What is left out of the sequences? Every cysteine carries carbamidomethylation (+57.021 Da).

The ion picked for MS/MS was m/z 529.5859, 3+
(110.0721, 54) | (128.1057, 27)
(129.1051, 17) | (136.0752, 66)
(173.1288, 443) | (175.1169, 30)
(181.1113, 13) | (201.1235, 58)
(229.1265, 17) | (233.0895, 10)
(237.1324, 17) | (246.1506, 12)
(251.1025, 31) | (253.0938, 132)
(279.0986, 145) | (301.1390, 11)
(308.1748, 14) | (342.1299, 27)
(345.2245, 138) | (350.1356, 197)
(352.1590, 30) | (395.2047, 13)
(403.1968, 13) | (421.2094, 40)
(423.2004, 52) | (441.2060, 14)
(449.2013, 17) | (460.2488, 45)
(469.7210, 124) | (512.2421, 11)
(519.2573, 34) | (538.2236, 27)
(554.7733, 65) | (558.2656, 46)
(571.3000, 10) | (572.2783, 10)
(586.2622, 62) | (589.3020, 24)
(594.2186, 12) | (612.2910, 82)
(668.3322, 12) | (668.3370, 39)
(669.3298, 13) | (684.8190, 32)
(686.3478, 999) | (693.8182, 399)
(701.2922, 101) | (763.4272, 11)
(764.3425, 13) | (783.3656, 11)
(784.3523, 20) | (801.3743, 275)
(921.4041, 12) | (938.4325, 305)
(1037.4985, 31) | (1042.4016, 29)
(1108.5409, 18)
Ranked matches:
1. SIYDAVHDPEDVAR, 99%
Modified residues: none
Elemental formula: C68H103N19O25
Share of listed intensity explained: 87%
Bonds covered: 10 of 13
Protein match: Uncharacterized protein LOC122136657 (LOC122136657, A0A9Q9ZX07)
Position in protein: 217-230
Organism: Cyprinus carpio
Neutral mass: 1585.736 Da
Order not fixed by the main ion series: S1-I2, P9-E10, V12-A13
Explained peaks: imm(H) (110.0721), imm(Y) (136.0752), a2+ (173.1288), y1+ (175.1169), b2+ (201.1235), y2-NH3+ (229.1265), internal VH (237.1324), internal YD-CO (251.1025), internal HD (253.0938), internal YD (279.0986), internal DPE (342.1299), y3+ (345.2245), internal YDA (350.1356), internal VHD (352.1590), internal DAVH (423.2004), internal YDAV (449.2013), y4+ (460.2488), y8++ (469.7210), y9++ (519.2573), y10++ (554.7733), y11++ (612.2910), y6-H2O+ (668.3370), y12-H2O++ (684.8190), y6+ (686.3478), y12++ (693.8182), y7-H2O+ (783.3656), y7-NH3+ (784.3523), y7+ (801.3743), y8-NH3+ (921.4041), y8+ (938.4325), y9+ (1037.4985), y10+ (1108.5409)

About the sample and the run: The specimen is from Cyprinus carpio. Experimental condition: material: skin mucus; treatment: Ichthyophthirius multifiliis exposure by cohabitation; time: 9 days post-exposure; group: exposed 9 days. The protease used was trypsin. Data acquired on TripleTOF 5600.